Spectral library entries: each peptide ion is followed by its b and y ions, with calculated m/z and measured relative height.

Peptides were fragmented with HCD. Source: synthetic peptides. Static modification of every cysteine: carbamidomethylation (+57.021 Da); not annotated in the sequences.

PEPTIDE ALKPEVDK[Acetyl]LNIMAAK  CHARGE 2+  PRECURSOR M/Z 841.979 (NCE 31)
    147.1128|14 = y1
    185.1284|5 = b2
    218.1499|16 = y2
    289.1870|14 = y3
    313.2234|5 = b3
    410.2762|2 = b4
    420.2275|16 = y4
    462.2635|2 = b8++
    533.3116|5 = y5
    575.8270|5 = b10++
    632.3690|6 = b11++
    638.3872|5 = b6
    647.3545|15 = y6
    685.8710|31 = y12++
    749.9185|28 = y13++
    753.4141|2 = b7
    760.4386|11 = y7
    923.5197|5 = b8
    930.5441|15 = y8
    1036.6038|2 = b9
    1045.5710|21 = y9
    1144.6394|15 = y10
    1150.6466|7 = b10
    1263.7307|3 = b11
    1273.6820|9 = y11
    1370.7349|100 = y12

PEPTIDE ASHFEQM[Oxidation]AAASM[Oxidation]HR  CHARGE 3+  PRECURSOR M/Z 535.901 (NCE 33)
    159.0764|4 = b2
    175.1190|18 = y1
    230.1103|2 = y3++
    273.6263|10 = y4++
    286.6268|2 = b5++
    296.1353|21 = b3
    309.1448|16 = y5++
    312.1779|12 = y2
    344.6634|16 = y6++
    350.6561|27 = b6++
    380.1819|6 = y7++
    424.1738|70 = b7++
    443.2037|10 = b4
    453.6996|3 = y8++
    459.2133|10 = y3
    459.6924|26 = b8++
    495.2109|5 = b9++
    517.7289|1 = y9++
    546.2453|54 = y4
    572.2463|18 = b5
    574.2455|1 = b11++
    582.2502|2 = y10++
    617.2824|100 = y5
    655.7844|5 = y11++
    688.3195|65 = y6
    700.3049|43 = b6
    724.3139|3 = y12++
    759.3566|29 = y7
    847.3403|15 = b7
    906.3920|2 = y8
    918.3774|11 = b8
    989.4146|3 = b9

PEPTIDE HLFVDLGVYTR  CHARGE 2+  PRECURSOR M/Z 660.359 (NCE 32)
    175.1190|6 = y1
    251.1503|95 = b2
    276.1666|2 = y2
    398.2187|12 = b3
    439.2299|3 = y3
    497.2871|4 = b4
    538.2984|1 = y4
    595.3198|10 = y5
    612.3140|5 = b5
    708.4039|35 = y6
    725.3981|1 = b6
    782.4196|1 = b7
    823.4308|19 = y7
    881.4880|2 = b8
    922.4993|24 = y8
    1069.5676|100 = y9
    1182.6517|26 = y10

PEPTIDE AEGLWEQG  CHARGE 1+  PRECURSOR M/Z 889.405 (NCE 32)
    201.0870|27 = b2
    204.0979|43 = y2
    258.1085|100 = b3
    333.1405|19 = y3
    371.1925|47 = b4
    519.2198|12 = y4
    557.2719|61 = b5
    686.3144|43 = b6
    814.3730|11 = b7

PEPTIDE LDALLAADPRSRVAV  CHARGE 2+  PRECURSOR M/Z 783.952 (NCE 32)
    229.1183|3 = b2
    300.1554|13 = b3
    392.7430|100 = y7++
    413.2395|9 = b4
    526.3235|3 = b5
    531.3250|1 = y5
    577.8356|1 = y11++
    597.3607|2 = b6
    640.3595|2 = b12++
    668.3978|1 = b7
    669.8962|26 = y13++
    725.4122|2 = b14++
    783.4247|7 = b8
    1041.5800|1 = y10

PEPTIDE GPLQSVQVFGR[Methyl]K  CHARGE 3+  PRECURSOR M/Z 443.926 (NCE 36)
    147.1128|3 = y1
    155.0815|66 = b2
    261.1634|12 = y4++
    268.1656|11 = b3
    310.6976|1 = y5++
    317.2296|1 = y2
    374.2510|37 = y3
    374.7269|3 = y6++
    396.2242|10 = b4
    424.2610|4 = y7++
    467.7771|4 = y8++
    483.2562|5 = b5
    521.3195|100 = y4
    531.8063|1 = y9++
    582.3246|4 = b6
    588.3484|3 = y10++
    620.3879|68 = y5
    710.3832|1 = b7
    748.4464|50 = y6
    847.5148|15 = y7
    934.5469|33 = y8
    1062.6055|2 = y9

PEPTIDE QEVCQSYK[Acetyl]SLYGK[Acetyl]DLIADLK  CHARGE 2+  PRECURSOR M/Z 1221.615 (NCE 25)
    147.1128|10 = y1
    258.1085|15 = b2
    260.1969|31 = y2
    357.1768|20 = b3
    375.2238|28 = y3
    446.2609|67 = y4
    517.2075|10 = b4
    559.3450|19 = y5
    645.2661|15 = b5
    672.4291|15 = y6
    732.2981|11 = b6
    787.4560|35 = y7
    895.3615|15 = b7
    957.5615|9 = y8
    963.5146|4 = y16++
    1014.5830|100 = y9
    1034.5065|4 = b17++
    1043.5299|14 = y17++
    1065.4669|27 = b8
    1093.0641|12 = y18++
    1152.4990|10 = b9
    1177.6464|89 = y10
    1265.5830|13 = b10
    1290.7303|33 = y11
    1377.7625|85 = y12
    1428.6464|18 = b11
    1547.8679|43 = y13
    1655.7734|3 = b13
    1710.9313|21 = y14
    1797.9633|21 = y15
    1926.0219|6 = y16

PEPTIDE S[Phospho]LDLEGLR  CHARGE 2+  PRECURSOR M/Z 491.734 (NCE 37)
    175.1190|100 = y1
    281.0897|4 = b2
    288.2030|13 = y2
    294.1792|13 = y5++
    345.2245|45 = y3
    474.2671|43 = y4
    587.3511|71 = y5
    702.3781|51 = y6
    815.4622|5 = y7

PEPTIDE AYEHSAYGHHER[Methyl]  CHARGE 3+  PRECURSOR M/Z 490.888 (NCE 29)
    189.1346|18 = y1
    228.1217|42 = y3++
    235.1077|41 = b2
    296.6512|26 = y4++
    318.1772|8 = y2
    325.1619|8 = y5++
    406.6935|8 = y6++
    442.2121|7 = y7++
    455.2361|60 = y3
    485.7281|84 = y8++
    501.2092|6 = b4
    554.2576|100 = y9++
    588.2413|6 = b5
    592.2950|5 = y4
    618.7789|79 = y10++
    649.3165|22 = y5
    700.3105|19 = y11++
    812.3798|10 = y6
    879.3632|10 = b8
    883.4169|25 = y7
    970.4490|30 = y8

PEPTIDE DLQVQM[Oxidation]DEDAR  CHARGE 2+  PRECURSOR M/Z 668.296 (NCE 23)
    175.1190|6 = y1
    229.1183|20 = b2
    246.1561|14 = y2
    357.1768|73 = b3
    361.1830|8 = y3
    440.6769|6 = y7++
    456.2453|35 = b4
    490.2256|8 = y4
    554.2404|65 = y9++
    584.3038|6 = b5
    605.2526|16 = y5
    610.7824|6 = y10++
    731.3392|6 = b6
    752.2880|36 = y6
    846.3662|2 = b7
    880.3465|100 = y7
    975.4088|3 = b8
    979.4149|82 = y8
    1090.4358|7 = b9
    1107.4735|15 = y9
    1161.4729|2 = b10

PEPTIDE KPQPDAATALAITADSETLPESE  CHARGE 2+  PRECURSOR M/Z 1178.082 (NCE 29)
    148.0604|1 = y1
    226.1550|2 = b2
    235.0925|6 = y2
    354.2136|3 = b3
    364.1351|2 = y3
    461.1878|100 = y4
    532.7904|12 = b11++
    566.2933|2 = b5
    574.2719|10 = y5
    589.3324|5 = b12++
    637.3304|2 = b6
    639.8563|6 = b13++
    708.3675|3 = b7
    732.8883|4 = b15++
    776.4043|4 = b16++
    809.4152|3 = b8
    880.4523|5 = b9
    891.4494|5 = b18++
    993.5364|11 = b10
    1064.5735|13 = b11
    1278.7052|5 = b13
    1349.7423|2 = b14
    1464.7693|2 = b15

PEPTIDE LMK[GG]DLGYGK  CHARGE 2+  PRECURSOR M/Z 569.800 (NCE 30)
    147.1128|20 = y1
    204.1343|40 = y2
    245.1318|17 = b2
    367.1976|14 = y3
    424.2191|32 = y4
    447.7376|18 = y7++
    487.2697|19 = b3
    513.2579|66 = y8++
    537.3031|30 = y5
    602.2966|9 = b4
    652.3301|48 = y6
    772.4022|5 = b6
    894.4680|100 = y7
    1025.5084|35 = y8